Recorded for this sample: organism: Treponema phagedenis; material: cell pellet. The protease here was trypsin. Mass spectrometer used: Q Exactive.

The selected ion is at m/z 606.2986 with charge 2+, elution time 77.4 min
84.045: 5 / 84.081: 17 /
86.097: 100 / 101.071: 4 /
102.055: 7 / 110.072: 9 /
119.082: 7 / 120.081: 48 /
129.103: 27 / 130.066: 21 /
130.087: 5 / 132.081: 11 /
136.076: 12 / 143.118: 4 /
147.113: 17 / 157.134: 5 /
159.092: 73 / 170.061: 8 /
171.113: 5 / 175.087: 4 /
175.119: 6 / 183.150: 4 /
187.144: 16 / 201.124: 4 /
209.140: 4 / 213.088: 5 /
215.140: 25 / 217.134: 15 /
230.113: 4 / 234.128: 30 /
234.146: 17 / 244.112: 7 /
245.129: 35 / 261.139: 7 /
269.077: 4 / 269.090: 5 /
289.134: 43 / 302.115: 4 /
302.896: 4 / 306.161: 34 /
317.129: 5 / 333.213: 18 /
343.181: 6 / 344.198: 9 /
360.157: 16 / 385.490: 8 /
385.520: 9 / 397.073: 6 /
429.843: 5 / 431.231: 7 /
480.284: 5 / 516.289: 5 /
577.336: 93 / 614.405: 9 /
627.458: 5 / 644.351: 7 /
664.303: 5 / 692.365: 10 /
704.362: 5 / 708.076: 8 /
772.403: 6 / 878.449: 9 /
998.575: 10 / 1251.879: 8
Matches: {"WFWDPFVSK": "99%"}
Modifications: none
Explained intensity: 44%
Observed mass: 1210.583 Da
Order not fixed by the main ion series: W1-F2
Assignments:
m/z 577.336: y5
m/z 159.092: immonium W
m/z 120.081: immonium F
m/z 306.161: a2
m/z 129.103: y1-H2O
m/z 333.213: y3
m/z 84.081: immonium K-NH3
m/z 234.146: y2
m/z 147.113: y1
m/z 360.157: int DPF
m/z 692.365: y6
m/z 878.449: y7
m/z 344.198: int PFV
m/z 431.231: int PFVS
m/z 130.087: y1-NH3
m/z 480.284: y4